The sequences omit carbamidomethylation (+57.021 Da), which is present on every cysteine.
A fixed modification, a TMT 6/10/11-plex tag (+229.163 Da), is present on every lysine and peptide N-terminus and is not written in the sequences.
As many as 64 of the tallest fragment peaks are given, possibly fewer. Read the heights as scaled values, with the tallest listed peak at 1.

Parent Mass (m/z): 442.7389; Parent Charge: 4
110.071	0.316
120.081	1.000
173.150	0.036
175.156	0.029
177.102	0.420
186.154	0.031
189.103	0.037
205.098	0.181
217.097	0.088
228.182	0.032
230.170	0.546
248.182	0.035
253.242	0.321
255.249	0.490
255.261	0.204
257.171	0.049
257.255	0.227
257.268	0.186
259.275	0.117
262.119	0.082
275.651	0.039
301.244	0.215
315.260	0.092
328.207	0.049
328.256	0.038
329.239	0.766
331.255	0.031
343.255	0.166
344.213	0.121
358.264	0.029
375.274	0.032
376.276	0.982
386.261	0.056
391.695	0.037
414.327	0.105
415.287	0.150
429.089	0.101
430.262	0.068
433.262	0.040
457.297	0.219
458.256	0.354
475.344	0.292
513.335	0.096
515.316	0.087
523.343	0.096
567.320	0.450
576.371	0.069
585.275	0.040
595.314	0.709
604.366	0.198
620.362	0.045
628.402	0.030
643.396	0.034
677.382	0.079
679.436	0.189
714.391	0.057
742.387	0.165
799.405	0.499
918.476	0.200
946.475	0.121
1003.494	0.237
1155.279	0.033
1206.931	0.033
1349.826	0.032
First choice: NNHFGFGAGNFK
Assignment confidence: very strong
Modified residues: only the fixed ones; Calculated mass: 1766.9258 Da; Precursor error: +0.4 ppm; Intensity explained: 57%; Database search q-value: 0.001
Peak assignments: 110.071 = imm(H); 120.081 = imm(F); 177.102 = int. FG-CO; 205.098 = int. FG; 230.170 = intact tag; 262.119 = int. NF; 344.213 = b1; 358.264 = y1-H2O; 376.276 = y1; 391.695 = b5-NH3++; 430.262 = a2; 458.256 = b2; 523.343 = y2; 567.320 = a3; 595.314 = b3; 620.362 = y3-NH3; 677.382 = y4-NH3; 714.391 = a4; 742.387 = b4; 799.405 = b5; 918.476 = a6; 946.475 = b6; 1003.494 = b7

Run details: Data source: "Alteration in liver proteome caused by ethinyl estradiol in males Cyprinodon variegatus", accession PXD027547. Sample from Cyprinodon variegatus. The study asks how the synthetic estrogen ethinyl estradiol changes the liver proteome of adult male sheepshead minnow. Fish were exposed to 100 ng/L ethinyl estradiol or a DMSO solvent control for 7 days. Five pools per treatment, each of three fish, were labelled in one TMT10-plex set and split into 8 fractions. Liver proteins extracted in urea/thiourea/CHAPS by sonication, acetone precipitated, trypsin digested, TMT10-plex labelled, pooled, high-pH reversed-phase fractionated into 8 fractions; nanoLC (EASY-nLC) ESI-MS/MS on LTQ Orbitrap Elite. Sample details: run type: fraction series; material: liver; sex: male; TMT mix: 5 ethinyl estradiol 100 ng/L pools and 5 solvent control (DMSO) pools; time: 7 days exposure. For digestion, trypsin was used. For these measurements the instrument was LTQ Orbitrap Elite.